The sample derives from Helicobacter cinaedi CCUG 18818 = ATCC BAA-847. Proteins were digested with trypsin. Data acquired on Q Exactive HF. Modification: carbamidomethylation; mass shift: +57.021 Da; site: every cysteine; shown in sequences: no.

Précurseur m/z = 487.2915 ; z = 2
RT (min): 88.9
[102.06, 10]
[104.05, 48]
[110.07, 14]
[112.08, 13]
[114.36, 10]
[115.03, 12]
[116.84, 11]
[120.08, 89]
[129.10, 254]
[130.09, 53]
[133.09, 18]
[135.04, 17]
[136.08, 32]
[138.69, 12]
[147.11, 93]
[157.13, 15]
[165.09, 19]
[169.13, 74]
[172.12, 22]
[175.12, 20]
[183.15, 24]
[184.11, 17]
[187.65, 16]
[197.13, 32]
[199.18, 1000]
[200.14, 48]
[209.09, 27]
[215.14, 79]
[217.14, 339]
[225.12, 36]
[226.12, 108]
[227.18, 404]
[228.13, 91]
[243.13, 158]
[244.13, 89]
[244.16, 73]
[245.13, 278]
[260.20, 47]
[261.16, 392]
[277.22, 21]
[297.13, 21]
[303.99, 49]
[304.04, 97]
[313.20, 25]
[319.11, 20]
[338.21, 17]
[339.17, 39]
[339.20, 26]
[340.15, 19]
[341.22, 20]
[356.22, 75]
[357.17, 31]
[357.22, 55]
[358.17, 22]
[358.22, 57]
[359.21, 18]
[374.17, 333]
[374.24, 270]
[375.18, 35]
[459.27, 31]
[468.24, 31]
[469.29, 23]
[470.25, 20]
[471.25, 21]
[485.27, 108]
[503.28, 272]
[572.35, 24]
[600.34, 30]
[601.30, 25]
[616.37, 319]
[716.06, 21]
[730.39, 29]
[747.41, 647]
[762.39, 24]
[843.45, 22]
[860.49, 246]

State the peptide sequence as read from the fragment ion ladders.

The neutral mass calculated from the precursor m/z 487.2915 and charge 2+ is 972.568 Da.

y ions, from the C-terminus, starting at water plus a proton (19.018):
y1 147.11: +128.09 = K
y2 261.16: +114.05 = N
y3 374.24: +113.08 = L/I
y4 503.28: +129.04 = E
y5 616.37: +113.09 = L/I
y6 747.41: +131.04 = M
y7 860.49: +113.08 = L/I
From the end of the y ladder to the whole peptide (MH+): 113.09 = L/I

b ladder, starting at 1.007 for a proton, read from the N-terminus:
b2 227.18: +226.17 = possibly L/I + L/I
b3 358.22: +131.04 = M
b5 600.34: +242.12 = a gap that may be E + L/I, or K + N, or N + Q (this step gives no order)
The gap from the last b ion to the whole peptide (MH+, less water) is 355.23, which corresponds to unidentified residues

The match is ILMIELNK (calculated mass 972.568 Da). Telling L from I takes more than these masses.

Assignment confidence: 99%
Peak labels: {"imm. E": 102.06, "imm. M": 104.05, "y1-H2O": 129.10, "y1-NH3": 130.09, "y1": 147.11, "a2": 199.18, "int. LN-CO": 200.14, "int. IE-CO": 215.14, "int. LM-CO": 217.14, "int. IE-H2O": 225.12, "b2": 227.18, "int. LN": 228.13, "int. IE": 243.13, "y2-NH3": 244.13, "int. LM": 245.13, "y2": 261.16, "int. IEL-H2O": 338.21, "int. IEL": 356.22, "y3-NH3": 357.22, "b3": 358.22, "int. MIE": 374.17, "y3": 374.24, "y4-H2O": 485.27, "y4": 503.28, "a5": 572.35, "b5": 600.34, "y5": 616.37, "y6-NH3": 730.39, "y6": 747.41, "y7": 860.49}